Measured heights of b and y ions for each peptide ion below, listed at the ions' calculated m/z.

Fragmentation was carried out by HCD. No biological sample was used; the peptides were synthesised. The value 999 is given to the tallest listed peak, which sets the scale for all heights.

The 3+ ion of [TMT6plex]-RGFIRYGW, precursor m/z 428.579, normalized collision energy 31
> 205.097 999 (y1)
> 540.319 810 (b7(2+))
> 581.283 729 (y4)
> 694.367 675 (y5)
> 262.119 513 (y2)
> 898.457 486 (y7)
> 193.639 324 (b1(2+))
> 352.226 270 (b4(2+))
> 222.150 216 (b2(2+))
> 430.277 216 (b5(2+))
> 703.445 189 (b4)
> 295.684 162 (b3(2+))
> 841.436 162 (y6)

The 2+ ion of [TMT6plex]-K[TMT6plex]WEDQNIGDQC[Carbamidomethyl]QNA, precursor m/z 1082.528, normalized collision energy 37
> 772.909 999 (b9(2+))
> 1017.577 710 (b4)
> 587.428 618 (b1)
> 1259.678 526 (b6)
> 686.885 329 (b7(2+))
> 836.938 237 (b10(2+))
> 902.550 237 (b3)
> 1145.635 184 (b5)
> 715.396 171 (b8(2+))
> 1544.811 118 (b9)
> 1372.763 79 (b7)
> 332.156 66 (y3)
> 492.187 66 (y4)
> 916.954 66 (b11(2+))
> 204.098 39 (y2)
> 1429.784 39 (b8)
> 1672.870 26 (b10)
> 980.983 13 (b12(2+))

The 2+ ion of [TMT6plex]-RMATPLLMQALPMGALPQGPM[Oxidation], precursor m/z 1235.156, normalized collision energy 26
> 545.239 999 (y5)
> 1014.475 280 (y10)
> 320.127 150 (y3)
> 1455.838 140 (b11)
> 963.040 130 (b16(2+))
> 1075.596 110 (b18(2+))
> 263.106 100 (y2)
> 1104.107 100 (b19(2+))
> 658.323 80 (y6)
> 689.397 70 (b4)
> 906.498 40 (b15(2+))
> 1012.617 40 (b7)
> 1143.658 40 (b8)
> 588.349 30 (b3)
> 1127.559 30 (y11)
> 1271.717 30 (b9)
> 1342.754 30 (b10)
> 1925.074 30 (b16)
> 386.271 20 (b1)
> 728.422 20 (b11(2+))
> 786.381 20 (y8)
> 899.533 20 (b6)
> 1198.596 20 (y12)
> 1011.567 10 (b17(2+))
> 1152.633 10 (b20(2+))

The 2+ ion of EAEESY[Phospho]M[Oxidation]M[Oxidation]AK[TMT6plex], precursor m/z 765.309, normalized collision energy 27
> 376.276 999 (y1)
> 536.226 899 (y6(2+))
> 1071.445 839 (y6)
> 600.748 759 (y7(2+))
> 984.413 669 (y5)
> 447.313 639 (y2)
> 594.348 599 (y3)
> 741.384 559 (y4)
> 665.269 440 (y8(2+))
> 492.710 220 (y5(2+))
> 330.130 210 (b3)
> 459.172 190 (b4)
> 201.087 150 (b2)

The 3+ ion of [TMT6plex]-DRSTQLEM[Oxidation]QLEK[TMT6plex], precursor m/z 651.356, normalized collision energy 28
> 505.318 999 (y2)
> 530.285 839 (b7(2+))
> 618.402 729 (y3)
> 376.276 619 (y1)
> 667.832 410 (b9(2+))
> 746.461 300 (y4)
> 603.803 290 (b8(2+))
> 345.197 220 (b1)
> 724.374 210 (b10(2+))
> 409.222 160 (b5(2+))
> 465.764 140 (b6(2+))
> 788.896 100 (b11(2+))
> 893.496 100 (y5)
> 1059.563 90 (b7)
> 251.153 80 (b2(2+))
> 447.252 80 (y5(2+))
> 294.669 50 (b3(2+))
> 817.437 40 (b5)

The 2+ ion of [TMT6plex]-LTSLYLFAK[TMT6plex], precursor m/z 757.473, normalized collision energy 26
> 870.529 999 (y5)
> 1171.692 939 (y8)
> 343.254 919 (b1)
> 594.381 879 (y3)
> 644.418 779 (b4)
> 707.465 769 (y4)
> 807.481 769 (b5)
> 920.565 729 (b6)
> 447.313 719 (y2)
> 376.276 689 (y1)
> 444.302 500 (b2)
> 1070.645 490 (y7)
> 1067.634 470 (b7)
> 1138.671 340 (b8)
> 531.334 320 (b3)
> 983.613 280 (y6)

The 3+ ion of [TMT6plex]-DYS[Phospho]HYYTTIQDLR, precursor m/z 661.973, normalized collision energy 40
> 288.203 999 (y2)
> 175.119 410 (y1)
> 345.197 410 (b1)
> 846.468 200 (y7)
> 1009.531 140 (y8)
> 508.260 120 (b2)
> 745.420 120 (y6)
> 644.373 90 (y5)
> 531.289 70 (y4)
> 406.663 50 (b4(2+))
> 1172.595 50 (y9)
> 403.230 40 (y3)
> 488.194 10 (b5(2+))

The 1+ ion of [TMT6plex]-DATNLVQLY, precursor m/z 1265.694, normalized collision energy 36
> 631.325 999 (b4)
> 744.409 649 (b5)
> 843.477 280 (b6)
> 517.282 220 (b3)
> 345.197 210 (b1)
> 416.234 160 (b2)
> 971.536 130 (b7)
> 182.081 10 (y1)

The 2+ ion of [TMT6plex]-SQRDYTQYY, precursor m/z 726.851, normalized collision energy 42
> 358.698 999 (b4(2+))
> 182.081 457 (y1)
> 445.261 457 (b2)
> 317.202 342 (b1)
> 554.783 342 (b7(2+))
> 980.500 285 (b6)
> 716.389 228 (b4)
> 345.145 143 (y2)
> 440.230 143 (b5(2+))
> 490.754 143 (b6(2+))
> 601.362 114 (b3)
> 1108.558 114 (b7)
> 879.452 86 (b5)
> 636.315 57 (b8(2+))
> 1008.442 57 (y7)
> 1136.501 57 (y8)

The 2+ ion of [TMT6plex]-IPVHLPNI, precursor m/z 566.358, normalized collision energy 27
> 343.198 999 (y3)
> 789.518 719 (b5)
> 676.434 230 (b4)
> 338.721 210 (b4(2+))
> 395.263 180 (b5(2+))
> 500.811 120 (b7(2+))
> 456.282 100 (y4)
> 343.254 70 (b1)
> 539.375 60 (b3)
> 246.145 50 (y2)
> 443.789 40 (b6(2+))
> 593.341 20 (y5)